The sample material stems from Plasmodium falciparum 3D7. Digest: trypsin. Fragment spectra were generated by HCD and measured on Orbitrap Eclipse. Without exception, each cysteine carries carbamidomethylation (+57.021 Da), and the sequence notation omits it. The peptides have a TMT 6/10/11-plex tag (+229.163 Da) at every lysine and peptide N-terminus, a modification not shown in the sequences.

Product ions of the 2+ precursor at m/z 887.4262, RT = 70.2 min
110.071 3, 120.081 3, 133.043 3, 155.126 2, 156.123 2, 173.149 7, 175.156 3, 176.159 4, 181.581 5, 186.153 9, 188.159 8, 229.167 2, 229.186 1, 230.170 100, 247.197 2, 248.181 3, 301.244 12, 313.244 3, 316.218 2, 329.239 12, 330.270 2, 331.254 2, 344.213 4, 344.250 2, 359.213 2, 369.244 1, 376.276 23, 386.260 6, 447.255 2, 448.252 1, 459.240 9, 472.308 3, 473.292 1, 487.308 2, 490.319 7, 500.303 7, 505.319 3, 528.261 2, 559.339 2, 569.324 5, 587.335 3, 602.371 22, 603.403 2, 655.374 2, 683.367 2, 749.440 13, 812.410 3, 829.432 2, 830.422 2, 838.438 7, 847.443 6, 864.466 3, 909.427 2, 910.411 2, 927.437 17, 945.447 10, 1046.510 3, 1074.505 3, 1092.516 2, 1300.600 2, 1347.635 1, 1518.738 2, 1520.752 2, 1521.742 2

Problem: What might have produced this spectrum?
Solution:
1. VGNS[+79.9663]NEDFPEK: confident

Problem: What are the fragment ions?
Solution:
230.17  tag ion
376.28  y1
602.37  y3
927.44  b7-H3PO4
749.44  y4
301.24  a1
329.24  b1
500.30  b3
838.44  precursor-H3PO4^2
386.26  b2
847.44  y5-NH3
569.32  b4-H3PO4
120.08  immonium F
1074.51  b8-H3PO4
472.31  a3
812.41  b6-H3PO4
864.47  y5
505.32  y2
683.37  b5-H3PO4
487.31  y2-H2O
1300.60  b10-H3PO4
1347.64  y10-H3PO4

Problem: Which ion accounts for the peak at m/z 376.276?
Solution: Peak at m/z 376.276, assigned y1: the last residue (K), charge 1+.

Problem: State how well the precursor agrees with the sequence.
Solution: Theoretical m/z = 887.4267, thus error = -0.5 ppm.

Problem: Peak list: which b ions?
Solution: b1, b2 and b3.

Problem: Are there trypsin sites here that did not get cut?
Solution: Zero.